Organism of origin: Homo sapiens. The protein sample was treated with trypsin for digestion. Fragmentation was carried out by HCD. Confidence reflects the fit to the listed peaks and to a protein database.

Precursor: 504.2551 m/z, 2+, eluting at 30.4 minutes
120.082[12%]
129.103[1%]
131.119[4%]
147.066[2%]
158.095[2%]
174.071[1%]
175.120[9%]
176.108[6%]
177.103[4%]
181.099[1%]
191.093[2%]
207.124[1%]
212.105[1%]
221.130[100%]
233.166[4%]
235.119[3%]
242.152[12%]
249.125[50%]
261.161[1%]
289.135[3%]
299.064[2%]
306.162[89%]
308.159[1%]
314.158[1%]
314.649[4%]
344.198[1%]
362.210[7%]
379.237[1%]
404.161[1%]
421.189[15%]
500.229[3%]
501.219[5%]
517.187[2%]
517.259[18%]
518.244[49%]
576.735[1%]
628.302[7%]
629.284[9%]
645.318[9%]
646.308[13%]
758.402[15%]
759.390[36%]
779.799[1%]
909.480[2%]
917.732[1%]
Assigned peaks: 175.120 (y1), 306.162 (y2), 421.189 (y3), 518.244 (y4), 646.308 (y5), 759.390 (y6), 249.125 (b2), 362.210 (b3), 158.095 (y1-17), 289.135 (y2-17), 404.161 (y3-17), 500.229 (y4-18), 501.219 (y4-17), 344.198 (b3-18), 221.130 (a2), 233.166 (int(FI-28)), 242.152 (int(IQ)), 261.161 (int(FI)), 120.082 (imm. F)
Match: TFIQPN[+0.9840]MR
Match confidence: 99%
Elemental formula: C44H70N12O13S
Monoisotopic mass: 1006.4906 Da
Precursor error: +5.0 ppm
Bonds covered: 6 of 7
Source protein: Amidophosphoribosyltransferase (PPAT, Q06203)
Protein positions: 356-363
Observed mass: 1006.496 Da